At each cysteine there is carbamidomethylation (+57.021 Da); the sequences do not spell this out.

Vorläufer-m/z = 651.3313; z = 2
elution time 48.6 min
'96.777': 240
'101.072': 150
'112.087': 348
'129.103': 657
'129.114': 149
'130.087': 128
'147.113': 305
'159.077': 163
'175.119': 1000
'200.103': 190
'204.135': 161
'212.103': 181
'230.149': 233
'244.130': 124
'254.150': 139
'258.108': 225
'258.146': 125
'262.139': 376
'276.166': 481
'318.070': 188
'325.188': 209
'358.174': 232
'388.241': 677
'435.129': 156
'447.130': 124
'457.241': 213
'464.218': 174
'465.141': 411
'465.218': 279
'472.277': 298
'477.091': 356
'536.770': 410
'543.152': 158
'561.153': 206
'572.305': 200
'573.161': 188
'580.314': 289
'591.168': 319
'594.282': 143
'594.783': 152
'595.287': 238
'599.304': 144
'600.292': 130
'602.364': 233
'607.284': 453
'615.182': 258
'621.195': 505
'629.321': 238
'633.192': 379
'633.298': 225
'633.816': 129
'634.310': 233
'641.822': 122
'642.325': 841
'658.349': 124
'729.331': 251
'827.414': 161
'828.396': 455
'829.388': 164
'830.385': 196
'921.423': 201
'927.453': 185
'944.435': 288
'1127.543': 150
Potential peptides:
1. GTAQVVENDGRR (99%)
PTMs: none; Molecular formula: C51H88N20O20; Precursor error: -0.3 ppm; Share of listed intensity explained: 31%; Measured neutral mass: 1300.648 Da
Identified fragments:
ion	m/z
y(1) +R	175.119
y(3) +GR	388.241
b(2) +GT	159.077
b(4) +AQ	358.174
b(5) +V	457.241
b(11)	1127.543
y(5)-H2O	599.304
y(5)-NH3	600.292
y(6)-NH3	729.331
y(7)-H2O	827.414
y(7)-NH3	828.396
b(3)-H2O	212.103
precursor-H2O++	642.325
Imm-Q	101.072
Imm-R-NH3	112.087
Imm-R	129.114

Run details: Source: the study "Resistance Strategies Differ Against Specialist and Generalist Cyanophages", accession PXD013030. The sample: organism: Synechococcus; treatment: cyanophage infection. The proteins were cleaved with trypsin. Instrument: Q Exactive; fragmentation: HCD.